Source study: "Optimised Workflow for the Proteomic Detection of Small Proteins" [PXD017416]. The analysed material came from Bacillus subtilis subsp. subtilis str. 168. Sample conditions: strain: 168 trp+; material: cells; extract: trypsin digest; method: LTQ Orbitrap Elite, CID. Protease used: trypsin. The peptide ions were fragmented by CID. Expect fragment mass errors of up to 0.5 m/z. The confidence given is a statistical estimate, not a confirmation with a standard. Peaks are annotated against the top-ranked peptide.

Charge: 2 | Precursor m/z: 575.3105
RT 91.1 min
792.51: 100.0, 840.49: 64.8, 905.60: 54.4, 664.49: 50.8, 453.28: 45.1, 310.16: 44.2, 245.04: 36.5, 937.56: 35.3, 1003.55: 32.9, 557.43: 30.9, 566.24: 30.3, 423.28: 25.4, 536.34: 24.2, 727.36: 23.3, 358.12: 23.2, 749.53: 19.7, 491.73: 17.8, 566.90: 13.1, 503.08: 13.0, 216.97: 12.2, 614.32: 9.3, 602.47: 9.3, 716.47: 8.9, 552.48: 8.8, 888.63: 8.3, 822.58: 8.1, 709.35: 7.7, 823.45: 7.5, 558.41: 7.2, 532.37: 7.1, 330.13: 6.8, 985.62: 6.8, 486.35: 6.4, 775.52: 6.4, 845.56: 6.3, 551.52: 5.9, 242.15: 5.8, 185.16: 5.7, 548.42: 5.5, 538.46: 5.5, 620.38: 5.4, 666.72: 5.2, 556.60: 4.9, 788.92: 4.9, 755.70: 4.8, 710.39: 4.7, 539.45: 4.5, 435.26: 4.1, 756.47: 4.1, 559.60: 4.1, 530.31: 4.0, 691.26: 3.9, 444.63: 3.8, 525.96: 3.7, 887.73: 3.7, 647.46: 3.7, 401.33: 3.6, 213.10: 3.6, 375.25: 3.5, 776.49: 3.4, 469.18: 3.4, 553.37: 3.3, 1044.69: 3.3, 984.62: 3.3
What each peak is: 792.51 = y6, 840.49 = b7, 905.60 = y7, 664.49 = y5, 453.28 = y7(2+), 310.16 = y2, 245.04 = b2, 1003.55 = b8, 566.24 = p-18(2+), 423.28 = y3, 536.34 = y4, 727.36 = b6, 358.12 = b3, 216.97 = a2, 614.32 = b5, 888.63 = y7-17, 822.58 = b7-18, 709.35 = b6-18, 330.13 = a3, 985.62 = b8-18, 486.35 = b4, 775.52 = y6-17, 647.46 = y5-17, 776.49 = y6-17+i, 469.18 = b4-17
Proposed peptide: DEIQQLLYK
Conf.: 0.99
Modifications: none
Bond coverage: 7 of 8
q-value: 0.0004
Source protein: Probable flagellar assembly protein FliH (fliH, P23449)
Position in protein: 149-157
Taxon: Bacillus subtilis